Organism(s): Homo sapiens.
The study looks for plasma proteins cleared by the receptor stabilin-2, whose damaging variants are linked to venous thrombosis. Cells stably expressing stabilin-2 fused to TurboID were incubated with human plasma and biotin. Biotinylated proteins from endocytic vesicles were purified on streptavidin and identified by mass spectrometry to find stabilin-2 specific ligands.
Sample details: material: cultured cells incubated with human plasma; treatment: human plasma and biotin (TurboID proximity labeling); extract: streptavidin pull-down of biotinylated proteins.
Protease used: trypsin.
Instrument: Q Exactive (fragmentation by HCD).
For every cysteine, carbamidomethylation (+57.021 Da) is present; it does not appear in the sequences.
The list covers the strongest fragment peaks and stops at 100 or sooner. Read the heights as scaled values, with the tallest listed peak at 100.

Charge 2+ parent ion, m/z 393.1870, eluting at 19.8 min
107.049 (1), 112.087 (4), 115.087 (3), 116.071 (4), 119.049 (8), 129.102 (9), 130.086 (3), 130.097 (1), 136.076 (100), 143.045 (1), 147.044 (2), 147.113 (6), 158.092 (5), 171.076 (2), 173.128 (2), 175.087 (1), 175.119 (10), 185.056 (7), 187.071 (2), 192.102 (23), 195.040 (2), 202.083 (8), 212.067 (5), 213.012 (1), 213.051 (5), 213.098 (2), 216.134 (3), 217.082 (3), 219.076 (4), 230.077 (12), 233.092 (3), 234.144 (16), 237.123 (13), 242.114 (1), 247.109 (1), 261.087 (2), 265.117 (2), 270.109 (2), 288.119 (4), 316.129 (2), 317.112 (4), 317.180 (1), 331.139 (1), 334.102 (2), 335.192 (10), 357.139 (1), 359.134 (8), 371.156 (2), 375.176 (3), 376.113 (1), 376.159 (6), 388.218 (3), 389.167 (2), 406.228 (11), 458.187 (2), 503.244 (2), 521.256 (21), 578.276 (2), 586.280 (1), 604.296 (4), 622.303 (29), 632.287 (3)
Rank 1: YTDATSK [secure]
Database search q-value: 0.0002; Species: Homo sapiens
Annotated peaks: imm(Y) = 136.076, y6 = 622.303, y5 = 521.256, y2 = 234.144, a2 = 237.123, y4 = 406.228, y3 = 335.192, y1-H2O = 129.102, y1 = 147.113, y6-H2O = 604.296, internal TDA = 288.119, y4-H2O = 388.218, y1-NH3 = 130.086, internal TD = 217.082, y2-H2O = 216.134, y5-H2O = 503.244, internal TDA-H2O = 270.109, internal DA = 187.071, b2 = 265.117, internal TDAT = 389.167, y3-H2O = 317.180, b2-H2O = 247.109